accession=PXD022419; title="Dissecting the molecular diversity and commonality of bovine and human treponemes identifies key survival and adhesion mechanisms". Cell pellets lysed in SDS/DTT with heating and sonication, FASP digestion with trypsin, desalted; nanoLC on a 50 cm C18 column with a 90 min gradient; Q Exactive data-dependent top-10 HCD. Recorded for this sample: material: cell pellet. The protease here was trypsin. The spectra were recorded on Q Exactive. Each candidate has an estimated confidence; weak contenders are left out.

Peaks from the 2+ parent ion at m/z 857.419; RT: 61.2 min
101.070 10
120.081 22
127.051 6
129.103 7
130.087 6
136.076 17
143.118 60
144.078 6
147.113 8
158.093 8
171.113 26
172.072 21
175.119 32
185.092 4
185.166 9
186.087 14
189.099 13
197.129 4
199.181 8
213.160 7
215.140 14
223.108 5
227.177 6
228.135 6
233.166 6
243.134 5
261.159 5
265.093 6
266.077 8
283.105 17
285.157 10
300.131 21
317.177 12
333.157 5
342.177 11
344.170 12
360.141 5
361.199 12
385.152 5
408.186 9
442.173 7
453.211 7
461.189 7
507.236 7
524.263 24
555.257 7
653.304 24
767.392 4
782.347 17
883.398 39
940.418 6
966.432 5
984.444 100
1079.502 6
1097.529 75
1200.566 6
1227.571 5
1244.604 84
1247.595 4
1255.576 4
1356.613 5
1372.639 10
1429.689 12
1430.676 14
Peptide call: GLNGQFLTTEEYWR
Posterior probability: 99%
Mods: none | Chemical formula: C78H112N20O24 | Monoisotopic mass: 1712.8158 Da | Intensity explained: 78% | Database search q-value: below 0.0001 | Neutral mass: 1712.823 Da
Explained peaks:
* 175.119 = y_1 +R
* 361.199 = y_2 +W
* 524.263 = y_3 +Y
* 653.304 = y_4 +E
* 782.347 = y_5 +E
* 883.398 = y_6 +T
* 984.444 = y_7 +T
* 1097.529 = y_8 +L
* 1244.604 = y_9 +F
* 1429.689 = y_11 +GQ
* 171.113 = b_2 +GL
* 285.157 = b_3 +N
* 342.177 = b_4 +G
* 158.093 = y_1-NH3
* 344.170 = y_2-NH3
* 507.236 = y_3-NH3
* 966.432 = y_7-H2O
* 1227.571 = y_9-NH3
* 453.211 = b_5-NH3
* 143.118 = a_2
* 144.078 = int. NG-CO
* 172.072 = int. NG
* 186.087 = int. GQ
* 197.129 = int. LT-H2O
* 215.140 = int. LT
* 228.135 = int. LN
* 233.166 = int. FL-CO
* 261.159 = int. FL
* 300.131 = int. NGQ
* 333.157 = int. GQF
* 360.141 = int. TEE
* 461.189 = int. TTEE
* 101.070 = imm. Q
* 120.081 = imm. F
* 136.076 = imm. Y